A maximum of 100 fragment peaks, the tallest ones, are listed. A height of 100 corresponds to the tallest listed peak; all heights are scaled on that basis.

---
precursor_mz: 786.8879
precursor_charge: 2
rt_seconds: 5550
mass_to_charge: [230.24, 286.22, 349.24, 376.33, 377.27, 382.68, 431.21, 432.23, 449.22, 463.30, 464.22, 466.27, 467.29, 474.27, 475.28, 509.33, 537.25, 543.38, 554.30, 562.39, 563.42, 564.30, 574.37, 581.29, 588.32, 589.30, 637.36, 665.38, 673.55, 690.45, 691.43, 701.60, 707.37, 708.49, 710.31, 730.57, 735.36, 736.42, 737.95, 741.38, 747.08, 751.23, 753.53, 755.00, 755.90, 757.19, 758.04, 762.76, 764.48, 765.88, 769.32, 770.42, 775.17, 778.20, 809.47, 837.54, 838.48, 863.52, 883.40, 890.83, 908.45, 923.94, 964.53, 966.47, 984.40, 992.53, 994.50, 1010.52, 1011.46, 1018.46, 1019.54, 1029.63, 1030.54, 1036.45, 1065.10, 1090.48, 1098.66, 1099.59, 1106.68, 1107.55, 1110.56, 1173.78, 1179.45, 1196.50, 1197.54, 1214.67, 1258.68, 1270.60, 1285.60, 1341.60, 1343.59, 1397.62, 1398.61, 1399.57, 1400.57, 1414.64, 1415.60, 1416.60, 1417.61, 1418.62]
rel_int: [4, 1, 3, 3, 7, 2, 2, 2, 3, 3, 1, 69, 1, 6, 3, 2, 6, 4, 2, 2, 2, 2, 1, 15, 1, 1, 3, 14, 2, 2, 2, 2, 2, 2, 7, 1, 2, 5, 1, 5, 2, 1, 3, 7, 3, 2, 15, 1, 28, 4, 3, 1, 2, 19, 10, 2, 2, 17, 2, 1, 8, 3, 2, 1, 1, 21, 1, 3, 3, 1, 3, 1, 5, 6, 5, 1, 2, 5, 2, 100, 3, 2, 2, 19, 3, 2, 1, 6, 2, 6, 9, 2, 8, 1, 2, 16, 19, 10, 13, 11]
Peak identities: 466.27: y4 | 581.29: y5 +D | 710.31: y6 +E | 809.47: y7 +V | 908.45: y8 +V | 1036.45: y9 +Q | 1196.50: y10 +C(cam) | 377.27: b1 +(tmt)-F | 537.25: b2 +C(cam) | 665.38: b3 +Q | 764.48: b4 +V | 863.52: b5 +V | 992.53: b6 +E | 1107.55: b7 +D | 1270.60: b8 +Y | 1341.60: b9 +A | 1398.61: b10 +G | 449.22: y4-NH3 | 1019.54: y9-NH3 | 1179.45: y10-NH3 | 349.24: a1 | 509.33: a2 | 637.36: a3 | 736.42: a4 | 778.20: precursor-H2O²⁺ | 467.29: y4 M+1 | 1197.54: y10 M+1 | 1399.57: b10 M+1
Assignment: (tmt)-FC(cam)QVVEDYAGR
Confidence: firm
Other candidates: none in contention
Error: +0.5 ppm; Matched intensity: 62%; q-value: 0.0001; From protein: Zinc finger protein 654 (ZNF654, Q8IZM8); Residues: 60-70; Organism: Homo sapiens; Neutral mass: 1571.761 Da

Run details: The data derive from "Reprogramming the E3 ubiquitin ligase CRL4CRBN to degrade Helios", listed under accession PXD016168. Taxonomy: Homo sapiens. Experimental condition: run type: fraction series; strain: Jurkat; material: cells; health: T-cell acute lymphoblastic leukemia cell line; time: 4 hours; tmt channels: vehicle (DMSO) x3, ALV1 1 µM, ALV2 1 µM; fraction: 6. The sample was digested using trypsin. These are CID spectra acquired on Orbitrap Fusion Lumos. Fragment m/z values are accurate only to about 0.5.